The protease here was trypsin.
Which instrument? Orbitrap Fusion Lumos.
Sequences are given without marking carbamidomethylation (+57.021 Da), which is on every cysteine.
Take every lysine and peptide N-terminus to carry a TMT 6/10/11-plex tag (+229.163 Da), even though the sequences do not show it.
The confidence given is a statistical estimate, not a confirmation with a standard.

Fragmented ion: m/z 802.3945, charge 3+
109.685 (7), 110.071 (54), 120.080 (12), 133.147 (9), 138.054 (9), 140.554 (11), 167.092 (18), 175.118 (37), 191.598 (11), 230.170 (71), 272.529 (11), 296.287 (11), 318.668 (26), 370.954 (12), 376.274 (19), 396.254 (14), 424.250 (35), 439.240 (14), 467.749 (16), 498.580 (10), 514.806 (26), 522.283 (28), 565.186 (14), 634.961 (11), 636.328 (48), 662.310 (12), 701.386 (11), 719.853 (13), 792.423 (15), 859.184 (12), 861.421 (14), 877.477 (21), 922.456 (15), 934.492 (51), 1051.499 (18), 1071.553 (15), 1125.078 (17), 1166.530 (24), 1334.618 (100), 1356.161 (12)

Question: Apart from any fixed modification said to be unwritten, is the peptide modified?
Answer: No reportable modification.

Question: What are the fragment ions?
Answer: 175.118 y1 +R; 662.310 y6; 922.456 y8 +IF; 1051.499 y9 +E; 1166.530 y10 +D; 1334.618 y12 +PA; 424.250 b2 +GH; 636.328 b4 +PD; 318.668 b4++; 877.477 b6 +LQ; 439.240 b6++; 934.492 b7 +G; 467.749 b7++; 1071.553 b8 +H; 396.254 a2; 110.071 H immonium; 120.080 F immonium; 230.170 cleaved tag

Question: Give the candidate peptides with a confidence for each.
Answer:
#1 GHPDLQGHPADEIFESVGDR [99%]

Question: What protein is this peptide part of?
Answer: L-type lectin-like domain-containing protein (LMAN1, A0ABI7XWC2), residues 318 to 337.

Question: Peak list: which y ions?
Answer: y1, y6, y8, y9, y10 and y12.